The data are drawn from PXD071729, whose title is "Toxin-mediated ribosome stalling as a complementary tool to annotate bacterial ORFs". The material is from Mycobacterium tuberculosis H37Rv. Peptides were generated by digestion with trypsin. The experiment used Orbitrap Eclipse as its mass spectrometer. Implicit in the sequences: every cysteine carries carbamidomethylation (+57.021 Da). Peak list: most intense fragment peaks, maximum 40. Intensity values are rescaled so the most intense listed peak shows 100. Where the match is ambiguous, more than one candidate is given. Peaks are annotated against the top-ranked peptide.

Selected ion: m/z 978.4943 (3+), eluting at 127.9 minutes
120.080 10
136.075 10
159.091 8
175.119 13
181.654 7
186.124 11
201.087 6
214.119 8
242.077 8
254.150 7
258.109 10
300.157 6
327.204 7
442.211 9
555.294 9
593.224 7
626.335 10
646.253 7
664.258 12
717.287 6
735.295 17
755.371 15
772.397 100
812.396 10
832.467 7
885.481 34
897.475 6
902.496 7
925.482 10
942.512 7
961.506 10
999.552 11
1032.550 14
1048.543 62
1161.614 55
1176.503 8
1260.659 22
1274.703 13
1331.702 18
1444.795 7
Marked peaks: y1 +R (175.119) | y7 (772.397) | y8 +L (885.481) | y9 +Y (1048.543) | y10 +I (1161.614) | y11 +L (1274.703) | b6 (593.224) | b7 +A (664.258) | b8 +A (735.295) | b12 (1176.503) | y7-NH3 (755.371) | y18-NH3++ (999.552) | b3-H2O (242.077) | b7-H2O (646.253) | b8-H2O (717.287) | AE internal (201.087) | QE internal (258.109) | EGL internal (300.157) | PSAW internal (442.211) | PSAWI internal (555.294) | immonium F (120.080) | immonium Y (136.075) | immonium W (159.091)
Candidates, best first: {"DSGFDAAAPSAWIAEGLLIYLPATAQER": 0.90}
Molecular formula: C133H201N33O42; Monoisotopic mass: 2932.4607 Da; Mass error: +0.1 ppm; Share of listed intensity explained: 72%; Bonds covered: 10 of 27; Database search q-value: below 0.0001; Organism: Mycobacterium tuberculosis; Stretches of unproven order: D1-A6, P9-W12, I13-L17, P22-E27
Looks chimeric with: NVLADLAVEAEAATIVAMR (2+), giving b2 (214.119) | b3 (327.204) | y8 (832.467) | y10 (1032.550) | y12 (1260.659) | y13 (1331.702)